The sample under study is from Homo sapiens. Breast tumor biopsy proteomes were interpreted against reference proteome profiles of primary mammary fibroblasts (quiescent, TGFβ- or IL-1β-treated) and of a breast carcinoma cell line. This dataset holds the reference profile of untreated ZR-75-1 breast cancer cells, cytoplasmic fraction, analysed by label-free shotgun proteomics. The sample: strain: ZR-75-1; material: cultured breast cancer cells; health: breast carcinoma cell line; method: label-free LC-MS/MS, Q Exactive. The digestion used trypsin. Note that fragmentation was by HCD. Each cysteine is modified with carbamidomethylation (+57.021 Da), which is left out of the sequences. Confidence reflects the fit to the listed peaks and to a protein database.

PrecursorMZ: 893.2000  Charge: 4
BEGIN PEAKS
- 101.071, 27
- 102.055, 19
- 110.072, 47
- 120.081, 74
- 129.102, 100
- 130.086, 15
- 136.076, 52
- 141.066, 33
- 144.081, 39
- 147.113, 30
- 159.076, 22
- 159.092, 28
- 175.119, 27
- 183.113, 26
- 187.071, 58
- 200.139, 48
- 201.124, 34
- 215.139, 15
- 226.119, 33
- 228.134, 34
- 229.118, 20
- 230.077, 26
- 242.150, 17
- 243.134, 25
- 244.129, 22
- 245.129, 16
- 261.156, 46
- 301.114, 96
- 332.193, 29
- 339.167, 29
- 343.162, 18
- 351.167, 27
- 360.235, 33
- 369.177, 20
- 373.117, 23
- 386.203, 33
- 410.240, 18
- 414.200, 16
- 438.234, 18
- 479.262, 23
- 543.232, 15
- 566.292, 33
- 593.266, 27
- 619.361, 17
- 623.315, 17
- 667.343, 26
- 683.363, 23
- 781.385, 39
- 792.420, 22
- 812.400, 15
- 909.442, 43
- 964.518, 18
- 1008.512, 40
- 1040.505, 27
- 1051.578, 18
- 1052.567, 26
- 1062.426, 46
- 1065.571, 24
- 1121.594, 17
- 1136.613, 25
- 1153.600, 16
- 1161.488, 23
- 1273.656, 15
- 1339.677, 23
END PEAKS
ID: ADNIEVFAQGHGIIQVDKAYDYLVQNTSFANK via the M+1 peak (strong, 90%)
Observed mass: 3568.771 Da (M+1 peak)
Residues the ladder does not order: A1-D2, E5-Y22
Fragment matches: y1+ (147.11); y2+ (261.16); y3+ (332.19); y4+ (479.26); y5+ (566.29); y6+ (667.34); y7+ (781.39); y8+ (909.44); y9+ (1008.51); y10+ (1121.59); b2+ (187.07); b3+ (301.11); b4+ (414.20); y1-H2O+ (129.10); y1-NH3+ (130.09); y2-NH3+ (244.13); a2+ (159.08); a4+ (386.20); internal-DNI (343.16); immonium Q (101.07); immonium E (102.06); immonium H (110.07); immonium F (120.08); immonium Y (136.08)